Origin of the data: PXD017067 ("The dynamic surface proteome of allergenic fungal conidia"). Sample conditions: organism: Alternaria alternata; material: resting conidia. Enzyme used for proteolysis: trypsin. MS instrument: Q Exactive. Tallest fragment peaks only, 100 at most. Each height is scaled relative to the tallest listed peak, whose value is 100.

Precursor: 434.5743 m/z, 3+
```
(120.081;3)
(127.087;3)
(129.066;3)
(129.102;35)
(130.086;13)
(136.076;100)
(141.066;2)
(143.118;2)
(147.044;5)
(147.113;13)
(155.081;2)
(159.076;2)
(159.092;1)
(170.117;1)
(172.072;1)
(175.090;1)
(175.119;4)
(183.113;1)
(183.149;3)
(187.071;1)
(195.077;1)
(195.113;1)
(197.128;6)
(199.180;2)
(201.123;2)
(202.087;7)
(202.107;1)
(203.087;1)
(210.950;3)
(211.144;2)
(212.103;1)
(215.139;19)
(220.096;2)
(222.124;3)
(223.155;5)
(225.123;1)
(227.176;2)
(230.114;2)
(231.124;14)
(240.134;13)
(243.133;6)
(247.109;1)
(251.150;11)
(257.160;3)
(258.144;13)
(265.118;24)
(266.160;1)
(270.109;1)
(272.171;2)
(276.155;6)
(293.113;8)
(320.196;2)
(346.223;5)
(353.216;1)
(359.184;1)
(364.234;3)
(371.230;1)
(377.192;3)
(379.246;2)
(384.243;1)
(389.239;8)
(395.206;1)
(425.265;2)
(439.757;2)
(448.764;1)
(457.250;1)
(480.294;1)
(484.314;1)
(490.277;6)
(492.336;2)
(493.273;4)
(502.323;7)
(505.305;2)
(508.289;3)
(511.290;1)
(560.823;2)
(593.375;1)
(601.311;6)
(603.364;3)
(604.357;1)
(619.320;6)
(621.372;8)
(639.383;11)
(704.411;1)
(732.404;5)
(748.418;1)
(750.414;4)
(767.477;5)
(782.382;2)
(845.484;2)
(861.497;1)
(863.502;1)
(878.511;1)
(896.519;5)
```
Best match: YEIEKHLLEK
How sure: very strong
Runners-up: none in contention
Modified residues: none | Molecular formula: C60H96N14O18 | Monoisotopic mass: 1300.7027 Da | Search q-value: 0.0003 | Protein match: NmrA family protein (AA0117_g1294, A0A177DZK1) | Protein positions: 152-161 | Observed mass: 1300.701 Da
What each peak is: 147.113: y1, 276.155: y2, 389.239: y3, 502.323: y4, 639.383: y5, 320.196: y5++, 767.477: y6, 384.243: y6++, 896.519: y7, 448.764: y7++, 505.305: y8++, 293.113: b2, 129.102: y1-H2O, 130.086: y1-NH3, 258.144: y2-H2O, 371.230: y3-H2O, 484.314: y4-H2O, 621.372: y5-H2O, 878.511: y7-H2O, 439.757: y7-H2O++, 560.823: y9-H2O++, 782.382: b6-H2O, 265.118: a2, 199.180: int LL-CO, 215.139: int EI-CO, 223.155: int HL-CO, 225.123: int EI-H2O, 227.176: int LL, 243.133: int EI, 251.150: int HL, 266.160: int KH, 364.234: int HLL, 377.192: int EKH-H2O, 379.246: int KHL, 395.206: int EKH, 493.273: int HLLE, 508.289: int IEKH, 136.076: Imm-Y